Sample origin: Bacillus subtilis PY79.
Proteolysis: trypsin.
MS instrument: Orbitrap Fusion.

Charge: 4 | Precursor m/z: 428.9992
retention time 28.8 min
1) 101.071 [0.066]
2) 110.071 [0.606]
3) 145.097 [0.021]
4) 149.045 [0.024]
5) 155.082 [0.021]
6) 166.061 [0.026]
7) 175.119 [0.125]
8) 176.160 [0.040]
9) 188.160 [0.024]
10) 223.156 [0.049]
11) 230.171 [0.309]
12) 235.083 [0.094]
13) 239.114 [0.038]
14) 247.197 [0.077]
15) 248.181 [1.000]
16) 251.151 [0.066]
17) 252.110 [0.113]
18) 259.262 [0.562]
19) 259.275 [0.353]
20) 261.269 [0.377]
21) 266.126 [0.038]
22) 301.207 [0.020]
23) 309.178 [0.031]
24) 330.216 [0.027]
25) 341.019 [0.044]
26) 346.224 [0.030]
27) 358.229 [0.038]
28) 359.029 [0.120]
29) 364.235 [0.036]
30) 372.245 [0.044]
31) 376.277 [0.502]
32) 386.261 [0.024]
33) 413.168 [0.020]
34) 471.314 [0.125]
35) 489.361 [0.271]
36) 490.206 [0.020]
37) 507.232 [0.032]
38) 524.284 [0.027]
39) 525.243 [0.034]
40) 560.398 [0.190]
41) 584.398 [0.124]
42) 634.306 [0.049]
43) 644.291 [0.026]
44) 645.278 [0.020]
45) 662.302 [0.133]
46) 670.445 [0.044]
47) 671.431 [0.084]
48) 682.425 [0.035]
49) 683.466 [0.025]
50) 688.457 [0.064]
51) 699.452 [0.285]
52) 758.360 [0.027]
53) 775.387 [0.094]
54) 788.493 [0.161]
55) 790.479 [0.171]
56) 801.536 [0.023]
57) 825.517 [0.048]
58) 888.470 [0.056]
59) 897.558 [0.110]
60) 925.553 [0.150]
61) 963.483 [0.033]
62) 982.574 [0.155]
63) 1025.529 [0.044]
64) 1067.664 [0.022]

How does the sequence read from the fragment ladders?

The precursor ion (m/z 428.9992, charge 4+) has a neutral mass of 1711.968 Da.

From a start of water plus a proton (19.018), the y ions read from the C-terminal end:
y1 376.277: +357.259 = K(+229.16)
y2 489.361: +113.084 = L/I
y3 560.398: +71.037 = A
y4 688.457: +128.059 = Q
y5 825.517: +137.060 = H
Last y ion to MH+: 887.46 = unidentified residues

Here is the b series, read from the N-terminus and starting from a proton (1.007):
b2 252.110: +251.103 = perhaps H + N (order unknown)
b? 525.243: +273.133 = perhaps C(+57.02) + L/I (order unknown)
b? 662.302: +137.059 = H
b? 775.387: +113.085 = L/I
b? 888.470: +113.083 = L/I
b? 1025.529: +137.059 = H

Putting the steps together: [251.103 Da][273.133 Da]HLLHQALK[TMT6plex]. This is not a full sequence. Mass does not tell L from I, so L stands for either.

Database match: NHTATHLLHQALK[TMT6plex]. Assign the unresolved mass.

251.103 = NH (calculated 251.102)
273.133 = TAT (calculated 273.132)
Its calculated mass is 1711.968 Da, and the precursor gives 1711.968.

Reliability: 99%
Interpreted peaks: 101.071 [Q immonium], 110.071 [H immonium], 230.171 [cleaved tag], 235.083 [b2-NH3], 252.110 [b2], 364.235 [internal HLL], 376.277 [y1], 489.361 [y2], 507.232 [b5-H2O], 525.243 [b5], 560.398 [y3], 634.306 [a6], 644.291 [b6-H2O], 645.278 [b6-NH3], 662.302 [b6], 670.445 [y4-H2O], 671.431 [y4-NH3], 688.457 [y4], 758.360 [b7-NH3], 775.387 [b7], 825.517 [y5], 888.470 [b8], 1025.529 [b9]